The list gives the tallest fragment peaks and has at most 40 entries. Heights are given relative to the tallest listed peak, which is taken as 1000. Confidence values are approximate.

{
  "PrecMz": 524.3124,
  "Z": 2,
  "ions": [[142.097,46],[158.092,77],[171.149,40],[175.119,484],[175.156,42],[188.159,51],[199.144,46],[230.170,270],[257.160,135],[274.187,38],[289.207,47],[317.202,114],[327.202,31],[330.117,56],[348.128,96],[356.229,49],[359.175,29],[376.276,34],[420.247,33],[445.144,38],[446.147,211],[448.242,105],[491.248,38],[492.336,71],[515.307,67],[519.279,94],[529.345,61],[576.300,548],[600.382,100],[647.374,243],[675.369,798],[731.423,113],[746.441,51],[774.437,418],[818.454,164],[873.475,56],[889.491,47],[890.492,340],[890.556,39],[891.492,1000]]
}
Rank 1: (tmt)-M(ox)AAALAVR
Assignment confidence: highly likely, 95%
PTMs: a TMT 6/10/11-plex tag on the N-terminus and oxidation on M1
Elemental formula: C42[13C]4H83N12[15N]O12S
Monoisotopic mass: 1046.6109 Da
Precursor mass error: -0.7 ppm
Cleavages seen: 4 of 7
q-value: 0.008
Source protein: Proteasome subunit beta type-6 (Psmb6, Q60692)
Residues: 1-8
Protein's organism: Mus musculus
Precursor neutral mass: 1046.610 Da
Assignments: {"175.119": "y1", "774.437": "b6", "230.170": "tag ion", "257.160": "y2-NH3", "448.242": "b2", "600.382": "y6", "519.279": "b3", "158.092": "y1-NH3", "515.307": "parent-H2O++", "529.345": "y5", "746.441": "a6", "274.187": "y2", "420.247": "a2", "327.202": "int(AAAL)"}

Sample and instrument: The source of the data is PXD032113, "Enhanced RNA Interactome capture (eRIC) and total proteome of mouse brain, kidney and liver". The analysed material came from Mus musculus. The sample: strain: C57BL/6J; genotype: wild type. Proteins were proteolysed with trypsin. What were the spectra measured on? Orbitrap Fusion Lumos.